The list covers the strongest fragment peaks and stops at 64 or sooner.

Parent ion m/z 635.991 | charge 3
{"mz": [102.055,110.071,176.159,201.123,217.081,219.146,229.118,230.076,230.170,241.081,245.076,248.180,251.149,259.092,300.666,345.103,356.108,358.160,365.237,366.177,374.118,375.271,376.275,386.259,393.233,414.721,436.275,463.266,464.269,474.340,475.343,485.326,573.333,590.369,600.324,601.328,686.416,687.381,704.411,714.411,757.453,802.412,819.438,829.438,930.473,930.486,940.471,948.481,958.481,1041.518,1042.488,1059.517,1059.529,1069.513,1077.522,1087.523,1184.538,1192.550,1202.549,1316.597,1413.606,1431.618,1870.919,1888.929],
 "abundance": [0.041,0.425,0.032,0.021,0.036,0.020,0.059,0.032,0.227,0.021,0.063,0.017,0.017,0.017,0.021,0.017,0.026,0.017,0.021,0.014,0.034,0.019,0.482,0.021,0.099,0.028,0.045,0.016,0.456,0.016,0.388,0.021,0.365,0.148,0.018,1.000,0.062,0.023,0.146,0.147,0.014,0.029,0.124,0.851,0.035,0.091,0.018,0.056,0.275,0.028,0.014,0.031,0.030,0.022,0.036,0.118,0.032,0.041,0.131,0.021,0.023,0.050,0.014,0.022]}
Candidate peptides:
- (tmt)-YAHLDEEDNDVK(tmt), probability 99%
Mods: a TMT 6/10/11-plex tag on the N-terminus and a TMT 6/10/11-plex tag on K12 | Share of listed intensity explained: 95% | Residues whose order the peaks leave open: none
Assignments: Imm-E (102.055), Imm-H (110.071), LD-CO internal (201.123), DE-CO internal (217.081), LD internal (229.118), DN internal (230.076), whole tag (230.170), EE-H2O internal (241.081), DE internal (245.076), HL internal (251.149), EE internal (259.092), DND internal (345.103), DEE-H2O internal (356.108), LDE internal (358.160), a1 (365.237), HLD internal (366.177), DEE internal (374.118), y1 (376.275), b1 (393.233), a2 (436.275), b2 (464.269), y2 (475.343), a3 (573.333), y3 (590.369), b3 (601.328), a4 (686.416), y4-NH3 (687.381), y4 (704.411), b4 (714.411), y5-NH3 (802.412), y5 (819.438), b5 (829.438), y6-H2O (930.473), a6 (930.486), b6-H2O (940.471), y6 (948.481), b6 (958.481), y7-H2O (1059.517), a7 (1059.529), b7-H2O (1069.513), y7 (1077.522), b7 (1087.523), b8-H2O (1184.538), y8 (1192.550), b8 (1202.549), b9 (1316.597), b10-H2O (1413.606), b10 (1431.618)

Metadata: The material is from Nematostella vectensis. Sample conditions: material: decellularized mesoglea (extracellular matrix). Proteolytic enzyme: trypsin. The instrument in this experiment was Q Exactive.